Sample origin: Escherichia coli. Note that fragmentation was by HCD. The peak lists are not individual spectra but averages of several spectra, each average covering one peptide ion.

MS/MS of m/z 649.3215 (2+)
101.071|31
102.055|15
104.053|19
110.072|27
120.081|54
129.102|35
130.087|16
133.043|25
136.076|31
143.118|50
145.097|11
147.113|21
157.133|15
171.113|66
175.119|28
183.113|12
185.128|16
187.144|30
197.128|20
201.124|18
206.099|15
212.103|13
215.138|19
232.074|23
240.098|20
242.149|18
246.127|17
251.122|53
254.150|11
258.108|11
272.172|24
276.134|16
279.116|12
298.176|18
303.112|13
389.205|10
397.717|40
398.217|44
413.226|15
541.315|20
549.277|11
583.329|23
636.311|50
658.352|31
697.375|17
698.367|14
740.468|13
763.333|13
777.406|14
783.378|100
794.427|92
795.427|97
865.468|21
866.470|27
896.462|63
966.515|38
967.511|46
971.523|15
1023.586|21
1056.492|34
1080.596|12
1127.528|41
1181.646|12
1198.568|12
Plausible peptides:
- VAAC[+57.0215]LFSNYPR (99%)
Calculated monoisotopic mass: 1296.6285 Da
Share of listed intensity explained: 35%
Bond coverage: 9 of 10
Protein: Ribonucleoside-diphosphate reductase 1 subunit alpha (nrdA, P00452)
Location: 176-186
Organism: Escherichia coli
Order not shown by the fragments: N8-Y9
Fragment ions: F immonium at 120.08; C(cam) immonium at 133.04; Y immonium at 136.08; a2 at 143.12; b2 at 171.11; y1 at 175.12; b3 at 242.15; y2 at 272.17; int. AAC[+57.0215] at 303.11; y4 at 549.28; y5 at 636.31; y6 at 783.38; y7 at 896.46; y8 at 1056.49; y9 at 1127.53; y10 at 1198.57